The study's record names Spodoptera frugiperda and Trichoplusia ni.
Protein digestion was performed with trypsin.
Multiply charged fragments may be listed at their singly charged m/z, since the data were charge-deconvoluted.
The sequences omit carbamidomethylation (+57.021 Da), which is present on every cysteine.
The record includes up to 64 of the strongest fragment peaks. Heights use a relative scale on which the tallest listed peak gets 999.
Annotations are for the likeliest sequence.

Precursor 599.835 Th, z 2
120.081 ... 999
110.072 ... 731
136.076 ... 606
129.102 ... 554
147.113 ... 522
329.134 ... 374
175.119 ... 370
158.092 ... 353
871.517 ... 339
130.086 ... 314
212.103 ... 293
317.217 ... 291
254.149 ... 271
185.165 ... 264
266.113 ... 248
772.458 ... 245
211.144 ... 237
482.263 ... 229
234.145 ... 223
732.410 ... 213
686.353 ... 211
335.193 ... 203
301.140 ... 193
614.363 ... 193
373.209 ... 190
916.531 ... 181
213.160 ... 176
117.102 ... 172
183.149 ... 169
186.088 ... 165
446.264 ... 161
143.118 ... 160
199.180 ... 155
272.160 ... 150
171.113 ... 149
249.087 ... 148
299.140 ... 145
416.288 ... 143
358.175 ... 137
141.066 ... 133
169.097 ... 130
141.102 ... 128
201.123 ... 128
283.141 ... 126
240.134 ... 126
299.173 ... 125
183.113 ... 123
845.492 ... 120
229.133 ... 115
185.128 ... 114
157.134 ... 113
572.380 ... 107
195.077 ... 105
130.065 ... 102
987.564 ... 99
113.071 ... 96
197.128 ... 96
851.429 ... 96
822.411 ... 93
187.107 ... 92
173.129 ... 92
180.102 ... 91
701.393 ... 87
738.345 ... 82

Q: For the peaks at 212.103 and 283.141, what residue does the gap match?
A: The spacing of 71.038 matches alanine (A), whose residue mass is 71.037.

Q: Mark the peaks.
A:
129.102	y1-H2O
130.086	y1-NH3
147.113	y1
195.077	b2-NH3
212.103	b2
240.134	PAA internal
266.113	b3-NH3
283.141	b3
317.217	y3
416.288	y4
572.380	y6
732.410	y7
845.492	y8
916.531	y9
987.564	y10

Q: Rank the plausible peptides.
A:
1) NPAALCGVVGLK - 0.99

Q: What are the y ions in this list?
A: y1, y3, y4, y6, y7, y8, y9 and y10.

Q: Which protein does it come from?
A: Glutamyl-tRNA(Gln) amidotransferase subunit A, mitochondrial (GatA, A0A2H1VJ00, Spodoptera frugiperda), residues 175 to 186 (other genes whose proteins hold it: 3).

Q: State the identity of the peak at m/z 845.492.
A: m/z 845.492 is y8: the last 8 residues (LCGVVGLK), charge 1+.